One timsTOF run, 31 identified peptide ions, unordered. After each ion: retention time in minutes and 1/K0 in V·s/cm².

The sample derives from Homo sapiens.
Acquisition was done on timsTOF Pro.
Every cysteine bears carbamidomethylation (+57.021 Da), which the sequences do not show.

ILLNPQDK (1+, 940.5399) RT 33.8 min; 1/K0 = 1.097
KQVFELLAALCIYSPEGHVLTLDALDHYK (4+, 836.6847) RT 100.4 min; 1/K0 = 1.062
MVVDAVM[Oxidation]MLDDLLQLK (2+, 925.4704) RT 111.5 min; 1/K0 = 1.164
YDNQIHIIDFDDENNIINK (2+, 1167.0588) RT 71.6 min; 1/K0 = 1.266
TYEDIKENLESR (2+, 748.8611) RT 36.6 min; 1/K0 = 1.040
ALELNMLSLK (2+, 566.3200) RT 72.8 min; 1/K0 = 0.925
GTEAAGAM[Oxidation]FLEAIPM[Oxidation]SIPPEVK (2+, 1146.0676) RT 85.7 min; 1/K0 = 1.277
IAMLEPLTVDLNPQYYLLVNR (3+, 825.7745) RT 104.9 min; 1/K0 = 1.025
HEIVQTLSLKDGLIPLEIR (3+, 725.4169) RT 79.0 min; 1/K0 = 1.010
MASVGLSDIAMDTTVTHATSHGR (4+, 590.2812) RT 55.4 min; 1/K0 = 0.864
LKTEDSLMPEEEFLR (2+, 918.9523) RT 64.1 min; 1/K0 = 1.152
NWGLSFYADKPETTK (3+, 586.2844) RT 56.1 min; 1/K0 = 0.876
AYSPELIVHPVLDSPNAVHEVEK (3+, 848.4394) RT 62.3 min; 1/K0 = 1.093
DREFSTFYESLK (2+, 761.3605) RT 58.1 min; 1/K0 = 1.026
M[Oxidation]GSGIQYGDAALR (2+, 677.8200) RT 40.0 min; 1/K0 = 0.968
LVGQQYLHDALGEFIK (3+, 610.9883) RT 81.7 min; 1/K0 = 0.891
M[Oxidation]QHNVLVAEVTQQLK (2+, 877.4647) RT 54.0 min; 1/K0 = 1.118
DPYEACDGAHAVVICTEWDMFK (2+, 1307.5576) RT 81.0 min; 1/K0 = 1.351
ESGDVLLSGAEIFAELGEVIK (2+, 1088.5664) RT 111.4 min; 1/K0 = 1.249
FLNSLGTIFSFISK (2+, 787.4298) RT 105.2 min; 1/K0 = 1.052
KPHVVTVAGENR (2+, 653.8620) RT 14.6 min; 1/K0 = 0.920
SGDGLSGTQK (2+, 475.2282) RT 1.7 min; 1/K0 = 0.793
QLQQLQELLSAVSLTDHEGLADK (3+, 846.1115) RT 95.4 min; 1/K0 = 1.101
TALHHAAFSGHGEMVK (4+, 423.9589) RT 21.8 min; 1/K0 = 0.798
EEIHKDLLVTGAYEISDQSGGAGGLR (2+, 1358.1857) RT 60.1 min; 1/K0 = 1.354
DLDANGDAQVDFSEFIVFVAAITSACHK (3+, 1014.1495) RT 114.3 min; 1/K0 = 1.176
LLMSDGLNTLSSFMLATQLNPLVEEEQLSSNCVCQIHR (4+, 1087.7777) RT 108.4 min; 1/K0 = 1.018
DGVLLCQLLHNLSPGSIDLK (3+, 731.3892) RT 102.2 min; 1/K0 = 0.949
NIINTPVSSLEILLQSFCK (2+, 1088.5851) RT 110.3 min; 1/K0 = 1.261
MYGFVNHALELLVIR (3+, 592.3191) RT 92.6 min; 1/K0 = 0.867
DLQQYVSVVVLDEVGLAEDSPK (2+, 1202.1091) RT 107.2 min; 1/K0 = 1.312